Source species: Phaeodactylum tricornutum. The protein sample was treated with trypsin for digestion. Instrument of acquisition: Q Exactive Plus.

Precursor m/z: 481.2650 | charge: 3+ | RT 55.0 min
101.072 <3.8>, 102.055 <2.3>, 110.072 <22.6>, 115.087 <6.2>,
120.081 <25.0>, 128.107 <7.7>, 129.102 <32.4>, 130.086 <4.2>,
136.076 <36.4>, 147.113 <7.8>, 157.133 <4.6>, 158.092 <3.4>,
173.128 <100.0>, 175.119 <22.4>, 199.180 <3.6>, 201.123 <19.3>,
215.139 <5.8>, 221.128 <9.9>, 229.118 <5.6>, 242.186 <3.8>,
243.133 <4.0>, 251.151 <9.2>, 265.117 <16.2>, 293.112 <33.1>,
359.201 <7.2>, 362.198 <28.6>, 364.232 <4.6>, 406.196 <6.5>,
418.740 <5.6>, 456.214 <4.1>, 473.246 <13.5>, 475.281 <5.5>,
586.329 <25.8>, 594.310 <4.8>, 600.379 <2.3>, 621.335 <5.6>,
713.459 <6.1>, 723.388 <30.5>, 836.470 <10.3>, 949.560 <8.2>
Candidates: {"SIYELLHLNPSR": "99%"}
Calculated mass: 1440.7725 Da | Intensity explained: 77% | Protein: Uncharacterized protein (PTTT1_LOCUS36938, A0A8J9X7E0) | Position in protein: 3-14 | Protein's organism: Phaeodactylum tricornutum
Explained peaks: 173.128 is a2 | 136.076 is imm. Y | 293.112 is internal YE | 723.388 is y6 | 362.198 is y6^2 | 586.329 is y5 | 110.072 is imm. H | 175.119 is y1 | 201.123 is b2 | 265.117 is internal YE-28 | 473.246 is y4 | 836.470 is y7 | 251.151 is internal LH | 949.560 is y8 | 359.201 is y3 | 406.196 is internal IYE | 215.139 is internal EL-28 | 418.740 is y7^2 | 621.335 is y10^2 | 475.281 is y8^2 | 364.232 is internal LLH | 456.214 is y4-17 | 243.133 is internal EL | 158.092 is y1-17 | 102.055 is imm. E